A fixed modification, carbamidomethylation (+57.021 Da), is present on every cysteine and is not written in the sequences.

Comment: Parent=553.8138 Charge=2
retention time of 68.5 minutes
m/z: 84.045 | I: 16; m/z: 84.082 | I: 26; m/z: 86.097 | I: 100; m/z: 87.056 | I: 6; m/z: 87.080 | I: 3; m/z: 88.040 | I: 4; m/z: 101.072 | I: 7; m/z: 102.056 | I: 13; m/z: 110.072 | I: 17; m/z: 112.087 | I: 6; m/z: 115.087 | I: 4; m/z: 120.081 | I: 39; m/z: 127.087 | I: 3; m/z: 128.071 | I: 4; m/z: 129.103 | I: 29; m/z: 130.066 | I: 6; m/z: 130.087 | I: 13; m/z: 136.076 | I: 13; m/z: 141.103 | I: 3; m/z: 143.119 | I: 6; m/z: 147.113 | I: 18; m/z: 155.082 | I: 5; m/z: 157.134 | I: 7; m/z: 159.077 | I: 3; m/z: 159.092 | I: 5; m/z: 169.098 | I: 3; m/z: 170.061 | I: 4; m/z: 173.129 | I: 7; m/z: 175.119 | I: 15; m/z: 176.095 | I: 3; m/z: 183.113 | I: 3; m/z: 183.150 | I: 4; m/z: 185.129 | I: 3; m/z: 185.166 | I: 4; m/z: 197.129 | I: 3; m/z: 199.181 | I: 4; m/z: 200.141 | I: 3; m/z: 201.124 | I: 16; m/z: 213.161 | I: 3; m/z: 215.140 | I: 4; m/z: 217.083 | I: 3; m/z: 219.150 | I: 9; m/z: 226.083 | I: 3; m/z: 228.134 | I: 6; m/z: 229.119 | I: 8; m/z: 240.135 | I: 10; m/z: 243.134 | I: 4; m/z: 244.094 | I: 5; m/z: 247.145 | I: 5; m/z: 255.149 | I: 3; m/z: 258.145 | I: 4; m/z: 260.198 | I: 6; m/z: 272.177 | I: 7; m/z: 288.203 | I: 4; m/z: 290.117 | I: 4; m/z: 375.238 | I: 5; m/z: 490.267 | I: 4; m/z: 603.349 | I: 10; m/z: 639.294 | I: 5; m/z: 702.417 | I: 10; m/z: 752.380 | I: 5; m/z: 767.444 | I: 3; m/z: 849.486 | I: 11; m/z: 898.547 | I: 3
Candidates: {"ASVFVLDTVR": "near certain"}
Mass error: -0.1 ppm; Matched intensity: 39%; Bond coverage: 7 of 9; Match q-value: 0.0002; Observed mass: 1105.613 Da; Residues whose order the peaks leave open: A1-S2, T8-V9
Fragment annotation:
175.119 y1 +R
375.238 y3 +TV
490.267 y4 +D
603.349 y5 +L
702.417 y6 +V
849.486 y7 +F
159.077 b2 +AS
258.145 b3 +V
240.135 b3-H2O
86.097 L/I immonium
88.040 D immonium
112.087 R-NH3 immonium
120.081 F immonium

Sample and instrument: Taxonomy: Homo sapiens. Experimental condition: time: 1 h; method: label-free. The digest was prepared with trypsin. Fragment ions were generated by HCD.